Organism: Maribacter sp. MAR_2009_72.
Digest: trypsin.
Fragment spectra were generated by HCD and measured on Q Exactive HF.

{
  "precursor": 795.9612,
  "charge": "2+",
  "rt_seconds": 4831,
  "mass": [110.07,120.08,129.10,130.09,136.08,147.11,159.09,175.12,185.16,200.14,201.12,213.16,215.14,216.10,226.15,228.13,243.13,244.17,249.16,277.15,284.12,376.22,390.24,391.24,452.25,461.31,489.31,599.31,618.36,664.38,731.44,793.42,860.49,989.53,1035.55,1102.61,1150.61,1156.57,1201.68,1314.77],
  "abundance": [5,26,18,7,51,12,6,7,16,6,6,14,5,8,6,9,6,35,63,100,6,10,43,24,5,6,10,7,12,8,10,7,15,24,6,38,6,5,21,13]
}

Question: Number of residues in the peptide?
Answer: 13 amino acid residues.

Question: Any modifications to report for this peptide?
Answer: No modification to report.

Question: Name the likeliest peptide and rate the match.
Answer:
1. IYLVLEELNLFPK, probability 99%

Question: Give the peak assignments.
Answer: 277.15 b2+, 249.16 a2+, 136.08 Imm-Y, 390.24 b3+, 1102.61 y9+, 244.17 y2+, 120.08 Imm-F, 989.53 y8+, 391.24 y3+, 1201.68 y10+, 129.10 y1-H2O+, 185.16 int. LV-CO, 213.16 int. LV, 1314.77 y11+, 618.36 y5+, 147.11 y1+, 376.22 int. YLV, 489.31 b4+, 228.13 int. LN, 130.09 y1-NH3+, 461.31 a4+, 200.14 int. LN-CO, 243.13 int. LE, 226.15 y2-H2O+, 215.14 int. LE-CO

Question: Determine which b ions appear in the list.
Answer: b2, b3 and b4.